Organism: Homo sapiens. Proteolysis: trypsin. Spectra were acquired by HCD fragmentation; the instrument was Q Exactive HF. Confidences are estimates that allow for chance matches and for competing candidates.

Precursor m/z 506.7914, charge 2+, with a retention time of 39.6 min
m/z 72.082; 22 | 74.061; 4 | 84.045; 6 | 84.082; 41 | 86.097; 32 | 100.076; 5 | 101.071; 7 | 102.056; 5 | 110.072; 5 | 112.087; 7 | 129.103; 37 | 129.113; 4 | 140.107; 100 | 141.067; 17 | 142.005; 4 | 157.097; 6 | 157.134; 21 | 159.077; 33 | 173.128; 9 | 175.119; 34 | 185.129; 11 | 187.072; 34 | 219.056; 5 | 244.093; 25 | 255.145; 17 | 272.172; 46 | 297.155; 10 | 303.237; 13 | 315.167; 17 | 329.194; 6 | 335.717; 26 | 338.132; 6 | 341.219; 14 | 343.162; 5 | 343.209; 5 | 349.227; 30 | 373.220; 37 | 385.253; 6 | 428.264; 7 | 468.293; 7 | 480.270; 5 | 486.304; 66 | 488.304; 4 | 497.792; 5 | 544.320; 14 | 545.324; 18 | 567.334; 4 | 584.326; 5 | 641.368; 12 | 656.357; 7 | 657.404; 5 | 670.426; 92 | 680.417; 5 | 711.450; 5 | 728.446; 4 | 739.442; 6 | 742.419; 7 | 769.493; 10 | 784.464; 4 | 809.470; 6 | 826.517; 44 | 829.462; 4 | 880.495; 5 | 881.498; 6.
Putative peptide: GEGVK(prop)LTPR (fairly confident)
Mods: propionylation on K5; Intensity explained: 60%; Cleavages seen: 7 of 8; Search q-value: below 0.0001; Protein match: Prolyl 4-hydroxylase subunit alpha-2 (P4HA2, O15460); Observed mass: 1011.568 Da; Residues whose order the peaks leave open: G1-E2
Interpreted peaks:
m/z 72.082; 22 <immonium V> | 74.061; 4 <immonium T> | 84.045; 6 <immonium E-18> | 84.082; 41 <n/a> | 86.097; 32 <immonium L/I> | 100.076; 5 <n/a> | 101.071; 7 <n/a> | 102.056; 5 <immonium E> | 110.072; 5 <n/a> | 112.087; 7 <immonium R-17> | 129.103; 37 <internal GV-28> | 129.113; 4 <immonium R> | 140.107; 100 <n/a> | 141.067; 17 <n/a> | 142.005; 4 <n/a> | 157.097; 6 <internal GV> | 157.134; 21 <n/a> | 159.077; 33 <a(2)> | 173.128; 9 <n/a> | 175.119; 34 <y(1)> | 185.129; 11 <n/a> | 187.072; 34 <b(2)> | 219.056; 5 <n/a> | 244.093; 25 <b(3)> | 255.145; 17 <y(2)-17> | 272.172; 46 <y(2)> | 297.155; 10 <n/a> | 303.237; 13 <n/a> | 315.167; 17 <a(4)> | 329.194; 6 <n/a> | 335.717; 26 <y(5)^2> | 338.132; 6 <n/a> | 341.219; 14 <internal GVK(prop)> | 343.162; 5 <b(4)> | 343.209; 5 <n/a> | 349.227; 30 <n/a> | 373.220; 37 <y(3)> | 385.253; 6 <y(6)^2> | 428.264; 7 <n/a> | 468.293; 7 <y(4)-18> | 480.270; 5 <n/a> | 486.304; 66 <y(4)> | 488.304; 4 <n/a> | 497.792; 5 <prec-18^2> | 544.320; 14 <n/a> | 545.324; 18 <n/a> | 567.334; 4 <n/a> | 584.326; 5 <n/a> | 641.368; 12 <n/a> | 656.357; 7 <n/a> | 657.404; 5 <n/a> | 670.426; 92 <y(5)> | 680.417; 5 <n/a> | 711.450; 5 <n/a> | 728.446; 4 <n/a> | 739.442; 6 <n/a> | 742.419; 7 <n/a> | 769.493; 10 <y(6)> | 784.464; 4 <n/a> | 809.470; 6 <n/a> | 826.517; 44 <y(7)> | 829.462; 4 <n/a> | 880.495; 5 <n/a> | 881.498; 6 <n/a>.